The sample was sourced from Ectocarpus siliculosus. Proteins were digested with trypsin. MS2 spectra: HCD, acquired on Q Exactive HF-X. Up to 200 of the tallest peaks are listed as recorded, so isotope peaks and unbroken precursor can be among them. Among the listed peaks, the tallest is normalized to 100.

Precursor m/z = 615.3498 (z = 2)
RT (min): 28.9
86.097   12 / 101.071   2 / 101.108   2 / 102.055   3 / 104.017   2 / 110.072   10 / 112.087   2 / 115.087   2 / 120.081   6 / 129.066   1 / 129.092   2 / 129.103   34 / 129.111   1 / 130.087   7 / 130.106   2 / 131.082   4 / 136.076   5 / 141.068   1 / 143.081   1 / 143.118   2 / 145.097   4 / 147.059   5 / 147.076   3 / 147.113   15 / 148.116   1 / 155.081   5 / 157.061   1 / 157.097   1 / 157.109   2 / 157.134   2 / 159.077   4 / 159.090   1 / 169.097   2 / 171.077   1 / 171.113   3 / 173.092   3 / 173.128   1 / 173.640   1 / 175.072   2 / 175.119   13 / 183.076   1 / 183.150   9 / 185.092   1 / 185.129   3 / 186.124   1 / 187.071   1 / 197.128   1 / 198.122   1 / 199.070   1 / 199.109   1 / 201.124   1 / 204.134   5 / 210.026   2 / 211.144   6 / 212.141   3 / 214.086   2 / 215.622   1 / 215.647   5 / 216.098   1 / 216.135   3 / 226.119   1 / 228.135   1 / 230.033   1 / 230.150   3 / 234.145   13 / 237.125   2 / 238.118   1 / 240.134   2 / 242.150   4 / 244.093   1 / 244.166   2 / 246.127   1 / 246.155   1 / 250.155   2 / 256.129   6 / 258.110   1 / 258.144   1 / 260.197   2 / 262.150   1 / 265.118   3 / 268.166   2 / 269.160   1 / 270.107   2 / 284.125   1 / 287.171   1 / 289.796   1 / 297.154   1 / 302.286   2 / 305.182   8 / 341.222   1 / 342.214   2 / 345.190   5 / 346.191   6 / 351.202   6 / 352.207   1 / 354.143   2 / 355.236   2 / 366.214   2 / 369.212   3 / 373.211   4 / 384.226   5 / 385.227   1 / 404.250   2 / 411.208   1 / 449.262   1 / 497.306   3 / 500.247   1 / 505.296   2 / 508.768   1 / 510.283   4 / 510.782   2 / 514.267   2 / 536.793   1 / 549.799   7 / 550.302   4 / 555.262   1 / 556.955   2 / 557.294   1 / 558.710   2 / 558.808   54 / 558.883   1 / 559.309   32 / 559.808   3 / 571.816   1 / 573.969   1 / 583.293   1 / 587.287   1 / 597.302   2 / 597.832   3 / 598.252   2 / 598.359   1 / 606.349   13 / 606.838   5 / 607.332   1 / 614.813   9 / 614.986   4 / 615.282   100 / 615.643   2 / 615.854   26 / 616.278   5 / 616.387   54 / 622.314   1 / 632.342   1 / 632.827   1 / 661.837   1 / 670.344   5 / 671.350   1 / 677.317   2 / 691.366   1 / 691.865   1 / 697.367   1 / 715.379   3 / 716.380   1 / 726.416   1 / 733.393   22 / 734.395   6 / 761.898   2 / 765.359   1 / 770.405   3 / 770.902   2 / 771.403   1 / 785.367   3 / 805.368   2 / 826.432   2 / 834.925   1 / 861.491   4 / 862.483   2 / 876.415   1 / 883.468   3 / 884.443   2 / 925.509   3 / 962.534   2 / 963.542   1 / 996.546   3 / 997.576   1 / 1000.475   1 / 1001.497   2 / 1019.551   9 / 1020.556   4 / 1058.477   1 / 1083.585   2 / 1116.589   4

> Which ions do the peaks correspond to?
- 147.113: y1 +K
- 234.145: y2 +S
- 305.182: y3 +A
- 404.250: y4 +V
- 505.296: y5 +T
- 733.393: y7 +PM
- 861.491: y8 +K
- 962.534: y9 +T
- 1019.551: y10 +G
- 510.283: y10++
- 1116.589: y11 +P
- 558.808: y11++
- 211.144: b2 +LP
- 268.166: b3 +G
- 369.212: b4 +T
- 497.306: b5 +K
- 925.509: b9
- 996.546: b10 +A
- 1083.585: b11 +S
- 129.103: y1-H2O
- 130.087: y1-NH3
- 216.135: y2-H2O
- 287.171: y3-H2O
- 715.379: y7-H2O
- 549.799: y11-H2O++
- 250.155: b3-H2O
- 351.202: b4-H2O
- 183.150: a2
- 606.349: parent-H2O++
- 606.838: parent-NH3++
- 131.082: internal GT-CO
- 143.118: internal VA-CO
- 155.081: internal PG
- 159.077: internal GT
- 171.113: internal VA
- 173.128: internal TV-CO
- 201.124: internal TV
- 212.141: internal TK-H2O
- 230.150: internal TK
- 238.118: internal PGT-H2O
- 240.134: internal VAS-H2O
- 256.129: internal PGT
- 258.144: internal VAS
- 384.226: internal PGTK
- 587.287: internal PMTVAS
- 86.097: L/I immonium
- 101.108: K immonium
- 130.106: y1-H2O iso1
- 148.116: y1 iso1
- 352.207: b4-H2O iso1
- 385.227: internal PGTK iso1
- 510.782: y10++ iso1
- 550.302: y11-H2O++ iso1
- 559.309: y11++ iso1
- 559.808: y11++ iso2
- 716.380: y7-H2O iso1
- 734.395: y7 iso1
- 963.542: y9 iso1
- 1020.556: y10 iso1

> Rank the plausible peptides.
LPGTKPMTVASK
Estimated confidence: 99%